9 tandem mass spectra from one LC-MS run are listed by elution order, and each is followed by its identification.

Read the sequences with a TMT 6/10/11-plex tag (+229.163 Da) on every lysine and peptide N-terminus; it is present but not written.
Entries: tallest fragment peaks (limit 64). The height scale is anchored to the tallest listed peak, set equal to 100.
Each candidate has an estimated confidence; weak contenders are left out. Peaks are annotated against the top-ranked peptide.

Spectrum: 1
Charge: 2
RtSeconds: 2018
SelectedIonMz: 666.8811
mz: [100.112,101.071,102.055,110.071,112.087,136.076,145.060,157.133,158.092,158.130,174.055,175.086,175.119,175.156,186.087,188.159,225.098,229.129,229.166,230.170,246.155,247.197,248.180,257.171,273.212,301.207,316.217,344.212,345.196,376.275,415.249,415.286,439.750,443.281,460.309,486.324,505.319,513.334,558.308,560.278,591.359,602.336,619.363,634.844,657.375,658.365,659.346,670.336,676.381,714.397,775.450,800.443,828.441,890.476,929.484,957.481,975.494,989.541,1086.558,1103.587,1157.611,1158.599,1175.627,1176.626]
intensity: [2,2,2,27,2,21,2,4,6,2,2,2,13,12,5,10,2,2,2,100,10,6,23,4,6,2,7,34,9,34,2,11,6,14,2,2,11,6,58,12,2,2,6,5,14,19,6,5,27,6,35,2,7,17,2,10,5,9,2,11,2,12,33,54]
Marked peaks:
y1	376.275
y2	505.319
y3	619.363
y4	676.381
y5	775.450
y6	890.476
y7	989.541
b1	344.212
b2	443.281
b3	558.308
b4	657.375
b5	714.397
b6	828.441
b7	957.481
y3-NH3	602.336
a1	316.217
a2	415.286
a6	800.443
a7	929.484
precursor-NH3 2+	658.365
E immonium	102.055
tag ion	230.170
Putative peptide: NVDVGNEK
Probability correct: 95%
Mass error: +1.9 ppm
Backbone bonds with an ion: 7 of 7
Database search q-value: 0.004
Precursor neutral mass: 1331.748 Da
Residues whose order the peaks leave open: none

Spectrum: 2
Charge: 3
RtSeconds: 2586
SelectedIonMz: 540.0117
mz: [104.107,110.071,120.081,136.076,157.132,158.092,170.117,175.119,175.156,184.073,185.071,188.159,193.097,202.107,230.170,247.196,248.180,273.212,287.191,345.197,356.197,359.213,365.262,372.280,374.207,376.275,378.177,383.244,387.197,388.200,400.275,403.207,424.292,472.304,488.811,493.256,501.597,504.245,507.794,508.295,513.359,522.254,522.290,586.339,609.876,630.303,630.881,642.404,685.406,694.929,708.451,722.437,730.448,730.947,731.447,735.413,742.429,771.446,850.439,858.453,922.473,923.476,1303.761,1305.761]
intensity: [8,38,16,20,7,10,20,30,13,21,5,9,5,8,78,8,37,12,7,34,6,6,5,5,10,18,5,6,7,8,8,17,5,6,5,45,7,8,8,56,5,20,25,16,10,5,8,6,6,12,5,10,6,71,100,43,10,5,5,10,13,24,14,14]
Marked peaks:
y1	376.275
y3 2+	424.292
y4 2+	488.811
y6 2+	609.876
b1	287.191
b2	400.275
b3	513.359
b4	642.404
b5	771.446
a2	372.280
tag ion	230.170
Putative peptide: GIIEENKK
Probability correct: 85%
Next best: none of these (15%)
Mass error: +3.9 ppm
Backbone bonds with an ion: 6 of 7
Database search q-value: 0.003
Protein match: peptidylprolyl isomerase (PF3D7_0510200, Q8I402)
Precursor neutral mass: 1617.013 Da
Residues whose order the peaks leave open: N6-K7

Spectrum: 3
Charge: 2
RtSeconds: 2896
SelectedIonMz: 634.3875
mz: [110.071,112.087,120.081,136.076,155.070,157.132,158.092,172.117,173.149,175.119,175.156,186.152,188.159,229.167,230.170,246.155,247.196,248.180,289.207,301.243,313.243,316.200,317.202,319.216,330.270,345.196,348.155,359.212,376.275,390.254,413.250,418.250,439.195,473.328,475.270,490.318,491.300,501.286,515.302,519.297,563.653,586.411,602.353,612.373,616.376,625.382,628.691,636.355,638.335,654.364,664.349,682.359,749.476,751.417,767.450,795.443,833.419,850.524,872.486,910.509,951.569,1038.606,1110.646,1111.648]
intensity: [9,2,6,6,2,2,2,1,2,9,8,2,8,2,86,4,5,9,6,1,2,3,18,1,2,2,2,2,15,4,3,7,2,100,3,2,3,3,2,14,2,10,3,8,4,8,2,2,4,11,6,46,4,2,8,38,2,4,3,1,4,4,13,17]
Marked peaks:
y1	376.275
y2	473.328
y3	586.411
y4	749.476
y5	850.524
y6	951.569
b1	317.202
b2	418.250
b3	519.297
b4	682.359
b5	795.443
b3-H2O	501.286
b4-H2O	664.349
a1	289.207
a2	390.254
a3	491.300
a4	654.364
a5	767.450
precursor-H2O 2+	625.382
Y immonium	136.076
tag ion	230.170
Putative peptide: STTYIPK
Probability correct: 90%
Mass error: +1.2 ppm
Backbone bonds with an ion: 6 of 6
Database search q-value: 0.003
Protein match: Trs120/TRAPPC9 first Ig-like domain-containing protein (PF3D7_0719900, Q8IBQ3)
Precursor neutral mass: 1266.760 Da
Residues whose order the peaks leave open: none

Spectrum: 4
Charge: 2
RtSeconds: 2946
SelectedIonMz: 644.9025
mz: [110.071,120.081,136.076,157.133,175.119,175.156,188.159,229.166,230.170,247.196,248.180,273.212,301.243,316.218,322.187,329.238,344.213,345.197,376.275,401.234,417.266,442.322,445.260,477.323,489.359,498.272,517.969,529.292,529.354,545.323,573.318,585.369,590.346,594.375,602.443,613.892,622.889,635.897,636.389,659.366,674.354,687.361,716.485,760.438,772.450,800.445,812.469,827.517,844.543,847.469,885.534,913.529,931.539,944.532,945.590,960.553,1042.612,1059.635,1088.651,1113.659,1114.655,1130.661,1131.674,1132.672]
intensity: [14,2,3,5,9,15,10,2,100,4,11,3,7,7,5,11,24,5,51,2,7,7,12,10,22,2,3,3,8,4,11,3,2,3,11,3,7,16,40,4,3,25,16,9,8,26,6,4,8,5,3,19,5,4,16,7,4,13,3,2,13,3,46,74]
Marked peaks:
y1	376.275
y2	489.359
y3	602.443
y4	716.485
y5	844.543
y6	945.590
b1	344.213
b2	445.260
b3	573.318
b4	687.361
b5	800.445
b6	913.529
y5-NH3	827.517
a1	316.218
a2	417.266
a3	545.323
a4	659.366
a5	772.450
a6	885.534
precursor-H2O 2+	635.897
precursor-NH3 2+	636.389
tag ion	230.170
Putative peptide: NTQNLLK
Probability correct: 90%
Mass error: -0.9 ppm
Backbone bonds with an ion: 6 of 6
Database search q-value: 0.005
Protein match: Uncharacterized protein (PF3D7_0526800, Q8I3J7)
Precursor neutral mass: 1287.790 Da
Residues whose order the peaks leave open: none

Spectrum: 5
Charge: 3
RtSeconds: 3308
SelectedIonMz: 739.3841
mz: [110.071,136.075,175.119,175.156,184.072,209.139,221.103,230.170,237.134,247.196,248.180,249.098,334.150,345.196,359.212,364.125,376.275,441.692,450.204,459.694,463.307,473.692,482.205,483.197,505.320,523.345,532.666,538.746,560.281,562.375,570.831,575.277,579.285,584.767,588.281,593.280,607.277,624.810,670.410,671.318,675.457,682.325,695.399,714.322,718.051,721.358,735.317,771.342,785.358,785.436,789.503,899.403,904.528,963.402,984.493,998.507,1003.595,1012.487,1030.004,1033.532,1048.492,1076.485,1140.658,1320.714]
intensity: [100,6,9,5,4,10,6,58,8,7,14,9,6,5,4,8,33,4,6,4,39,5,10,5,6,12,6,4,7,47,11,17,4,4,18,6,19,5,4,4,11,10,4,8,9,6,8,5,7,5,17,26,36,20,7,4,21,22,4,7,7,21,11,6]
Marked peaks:
y1	376.275
y2	463.307
y3	562.375
y4	675.457
y5	789.503
y6	904.528
y7	1003.595
y8	1140.658
y8 2+	570.831
b1	359.212
b3	588.281
b4	735.317
b6	963.402
b7	1076.485
b8 2+	607.277
b10 2+	714.322
b11 2+	771.342
b4-CH4SO	671.318
b5-CH4SO	785.358
b6-CH4SO	899.403
b7-CH4SO	1012.487
a3	560.281
a7	1048.492
precursor-CH4SO 3+	718.051
internal HV-CO	209.139
internal HV	237.134
H immonium	110.071
tag ion	230.170
Putative peptide: ENDM(ox)NNIHVDNIVSK
Probability correct: 99%
Mass error: -0.2 ppm
Backbone bonds with an ion: 12 of 14
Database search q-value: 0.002
Protein match: AP2 domain transcription factor, putative (PF3D7_0613800, C6KSY0)
Precursor neutral mass: 2215.130 Da
Residues whose order the peaks leave open: N2-D3

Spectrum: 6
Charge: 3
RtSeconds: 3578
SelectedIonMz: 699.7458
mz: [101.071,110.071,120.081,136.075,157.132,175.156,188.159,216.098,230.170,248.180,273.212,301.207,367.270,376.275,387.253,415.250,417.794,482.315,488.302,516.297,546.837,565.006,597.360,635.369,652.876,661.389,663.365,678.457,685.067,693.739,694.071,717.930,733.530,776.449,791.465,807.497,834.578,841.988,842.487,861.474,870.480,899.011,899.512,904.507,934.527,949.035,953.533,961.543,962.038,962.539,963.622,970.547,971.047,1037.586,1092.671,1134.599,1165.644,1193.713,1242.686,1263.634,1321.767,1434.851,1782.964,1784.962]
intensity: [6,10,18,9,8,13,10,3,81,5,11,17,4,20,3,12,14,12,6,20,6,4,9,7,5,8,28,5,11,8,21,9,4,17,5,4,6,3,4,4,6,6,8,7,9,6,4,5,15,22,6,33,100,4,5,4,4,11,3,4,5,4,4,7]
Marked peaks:
y1	376.275
y2	733.530
y2 2+	367.270
y3	834.578
y3 2+	417.794
y4	963.622
y4 2+	482.315
y5	1092.671
y5 2+	546.837
y6	1193.713
y6 2+	597.360
y7	1321.767
y7 2+	661.389
y8	1434.851
y8 2+	717.930
y9 2+	791.465
y10 2+	841.988
y11 2+	899.011
b1	301.207
b2	415.250
b3	516.297
b4	663.365
b5	776.449
b6	904.507
b8	1134.599
b9	1263.634
b11 2+	861.474
y7-NH3 2+	652.876
a1	273.212
a2	387.253
a3	488.302
a4	635.369
precursor-H2O 3+	693.739
precursor-NH3 3+	694.071
internal NT	216.098
Q immonium	101.071
F immonium	120.081
tag ion	230.170
y10 2+ M+1	842.487
y11 2+ M+1	899.512
Putative peptide: ANTFIQTEETKK
Probability correct: 99%
Mass error: +3.3 ppm
Backbone bonds with an ion: 11 of 11
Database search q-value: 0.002
Protein match: AARP1 protein (aarp1, Q94648)
Precursor neutral mass: 2096.216 Da
Residues whose order the peaks leave open: none

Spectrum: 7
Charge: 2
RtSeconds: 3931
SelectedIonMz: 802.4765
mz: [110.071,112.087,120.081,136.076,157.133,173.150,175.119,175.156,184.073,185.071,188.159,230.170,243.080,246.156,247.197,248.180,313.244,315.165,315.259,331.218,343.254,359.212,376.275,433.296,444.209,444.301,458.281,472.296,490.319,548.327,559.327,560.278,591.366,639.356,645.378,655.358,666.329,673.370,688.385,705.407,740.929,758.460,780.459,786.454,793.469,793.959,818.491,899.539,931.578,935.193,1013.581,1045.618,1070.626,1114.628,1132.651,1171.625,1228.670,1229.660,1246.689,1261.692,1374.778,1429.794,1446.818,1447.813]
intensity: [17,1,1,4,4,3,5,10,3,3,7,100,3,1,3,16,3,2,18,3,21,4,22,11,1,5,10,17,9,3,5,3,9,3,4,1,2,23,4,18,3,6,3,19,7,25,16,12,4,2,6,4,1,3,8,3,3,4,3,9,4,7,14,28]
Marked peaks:
y1	376.275
y2	490.319
y3	591.366
y4	705.407
y5	818.491
y6	931.578
y7	1045.618
y8	1132.651
y9	1261.692
b1	343.254
b2	472.296
b3	559.327
b4	673.370
b5	786.454
b6	899.539
b7	1013.581
b8	1114.628
b9	1228.670
y4-NH3	688.385
b4-H2O	655.358
a1	315.259
a2	444.301
a4	645.378
a5	758.460
precursor-H2O 2+	793.469
precursor-NH3 2+	793.959
internal SNI	315.165
internal ESNI	444.209
tag ion	230.170
Putative peptide: IESNIINTNK
Probability correct: 99%
Mass error: +2.4 ppm
Backbone bonds with an ion: 9 of 9
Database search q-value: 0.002
Protein match: Uncharacterized protein (PF3D7_1237500, Q8I548)
Precursor neutral mass: 1602.938 Da
Residues whose order the peaks leave open: none

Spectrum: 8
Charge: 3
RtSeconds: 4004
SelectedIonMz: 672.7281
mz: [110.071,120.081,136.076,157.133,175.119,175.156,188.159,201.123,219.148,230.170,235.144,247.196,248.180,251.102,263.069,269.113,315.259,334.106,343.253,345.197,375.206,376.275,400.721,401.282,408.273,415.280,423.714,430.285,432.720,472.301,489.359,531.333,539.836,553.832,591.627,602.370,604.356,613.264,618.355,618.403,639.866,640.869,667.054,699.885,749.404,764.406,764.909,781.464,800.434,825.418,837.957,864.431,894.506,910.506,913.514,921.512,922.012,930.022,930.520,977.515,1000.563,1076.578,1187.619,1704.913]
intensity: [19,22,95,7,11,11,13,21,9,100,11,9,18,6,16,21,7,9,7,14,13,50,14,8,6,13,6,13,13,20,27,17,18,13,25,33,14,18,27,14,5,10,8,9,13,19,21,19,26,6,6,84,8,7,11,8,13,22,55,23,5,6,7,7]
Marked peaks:
y1	376.275
y2	489.359
y3	618.403
y4	781.464
y5	910.506
y7	1187.619
b1	343.253
b3 2+	415.280
b4 2+	472.301
b5 2+	553.832
b6 2+	618.355
b7 2+	699.885
b8 2+	764.406
a1	315.259
precursor-NH3 3+	667.054
Y immonium	136.076
tag ion	230.170
b8 2+ M+1	764.909
Putative peptide: LKENYEYEIK
Probability correct: 99%
Mass error: +3.8 ppm
Backbone bonds with an ion: 8 of 9
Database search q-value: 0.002
Protein match: Structural maintenance of chromosomes protein 1, putative (PF3D7_1130700, Q8II57)
Precursor neutral mass: 2015.162 Da
Residues whose order the peaks leave open: K2-E3

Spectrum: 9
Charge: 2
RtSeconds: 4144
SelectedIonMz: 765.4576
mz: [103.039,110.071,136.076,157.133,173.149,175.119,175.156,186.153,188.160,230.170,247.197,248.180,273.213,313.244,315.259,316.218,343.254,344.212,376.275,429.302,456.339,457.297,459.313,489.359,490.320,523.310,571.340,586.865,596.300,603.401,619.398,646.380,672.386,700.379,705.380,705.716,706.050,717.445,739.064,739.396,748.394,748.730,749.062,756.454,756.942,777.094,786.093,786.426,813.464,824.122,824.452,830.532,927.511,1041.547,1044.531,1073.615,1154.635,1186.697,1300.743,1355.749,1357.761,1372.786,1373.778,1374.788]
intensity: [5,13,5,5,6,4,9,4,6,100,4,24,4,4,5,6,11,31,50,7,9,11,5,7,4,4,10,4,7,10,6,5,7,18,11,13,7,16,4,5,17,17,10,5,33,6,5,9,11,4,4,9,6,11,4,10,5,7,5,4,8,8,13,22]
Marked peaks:
y1	376.275
y2	489.359
y3	603.401
y4	717.445
y5	830.532
y7	1073.615
y8	1186.697
b1	344.212
b2	457.297
b3	571.340
b4	700.379
b5	813.464
b6	927.511
b7	1041.547
b8	1154.635
a1	316.218
a2	429.302
a4	672.386
precursor-H2O 2+	756.454
precursor-NH3 2+	756.942
tag ion	230.170
Putative peptide: NLNEINNLK
Probability correct: 98%
Mass error: +1.8 ppm
Backbone bonds with an ion: 8 of 8
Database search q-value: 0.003
Protein match: Repetitive organellar protein (ROPE, O96133)
Precursor neutral mass: 1528.901 Da
Residues whose order the peaks leave open: none

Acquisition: Species sampled: Plasmodium falciparum. The study characterises the rhoptry protein ARO and its interacting protein AIP in Plasmodium falciparum and their role in red blood cell invasion. Proximity biotinylation (DiQ-BioID) was used: parasites expressing PfAIP-2xFKBP-GFP and a mCherry-FRB-BirA* ligase were split into rapalog-treated and untreated cultures, biotinylated proteins were enriched and compared by TMT labelling. Schizont-stage infected erythrocytes purified, lysed; streptavidin pull-down of biotinylated proteins, on-bead trypsin digestion, TMT6plex labelling and pooling; nanoLC C18 (HSS T3), Q Exactive Plus, positive DDA. The sample: material: schizont-infected erythrocytes; genotype: PfAIP-2xFKBP-GFP with mCherry-FRB-BirA* ligase; extract: streptavidin enrichment of biotinylated proteins; method: TMT labelling, nanoLC-MS/MS Q Exactive Plus, positive DDA; mixed samples: rapalog-treated and untreated. Proteolytic enzyme: trypsin.